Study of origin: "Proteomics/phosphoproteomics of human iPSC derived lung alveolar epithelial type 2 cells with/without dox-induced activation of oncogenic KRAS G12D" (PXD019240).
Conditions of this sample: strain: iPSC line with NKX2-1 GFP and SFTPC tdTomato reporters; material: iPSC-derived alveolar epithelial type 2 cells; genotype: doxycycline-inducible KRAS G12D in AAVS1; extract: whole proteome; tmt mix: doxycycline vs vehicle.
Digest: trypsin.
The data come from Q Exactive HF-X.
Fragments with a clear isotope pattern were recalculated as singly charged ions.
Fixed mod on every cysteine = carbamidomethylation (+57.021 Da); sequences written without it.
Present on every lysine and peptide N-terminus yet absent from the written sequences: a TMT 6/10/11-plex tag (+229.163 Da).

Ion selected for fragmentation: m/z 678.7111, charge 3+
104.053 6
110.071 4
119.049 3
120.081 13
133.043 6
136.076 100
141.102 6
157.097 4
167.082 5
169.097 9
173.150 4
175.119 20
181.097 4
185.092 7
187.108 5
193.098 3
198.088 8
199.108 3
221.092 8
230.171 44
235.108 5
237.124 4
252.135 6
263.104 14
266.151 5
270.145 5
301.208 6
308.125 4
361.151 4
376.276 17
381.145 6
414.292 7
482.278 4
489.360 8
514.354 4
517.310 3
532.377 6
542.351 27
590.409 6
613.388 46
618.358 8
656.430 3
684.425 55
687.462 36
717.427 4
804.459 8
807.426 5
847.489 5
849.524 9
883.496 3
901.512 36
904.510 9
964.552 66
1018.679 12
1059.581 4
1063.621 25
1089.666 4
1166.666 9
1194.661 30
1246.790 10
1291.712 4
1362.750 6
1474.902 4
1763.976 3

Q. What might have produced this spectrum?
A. ALQAAYGASAPSVTSAALR
Probability: 0.99

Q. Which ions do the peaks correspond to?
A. 136.076 immonium Y, 141.102 int(AP-CO), 157.097 int(PS-CO), 167.082 int(PS-H2O), 169.097 int(AP), 175.119 y1, 185.092 int(PS), 187.108 int(SV), 193.098 int(YG-CO), 221.092 int(YG), 230.171 tag ion, 235.108 int(AY), 301.208 b1, 414.292 b2, 514.354 a3, 517.310 y5, 542.351 b3, 613.388 b4, 618.358 y6, 656.430 a5, 684.425 b5, 717.427 y7, 804.459 y8, 847.489 b6, 883.496 y9-H2O, 901.512 y9, 904.510 b7, 1059.581 y11

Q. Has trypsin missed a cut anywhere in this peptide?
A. No site was missed.

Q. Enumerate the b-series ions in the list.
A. b1, b2, b3, b4, b5, b6 and b7.

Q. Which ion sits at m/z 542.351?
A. At m/z 542.351 the ion is b3, which denotes the first 3 residues (ALQ), charge 1+.

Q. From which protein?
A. Aflatoxin B1 aldehyde reductase member 2 (AKR7A2, O43488), residues 279 to 297.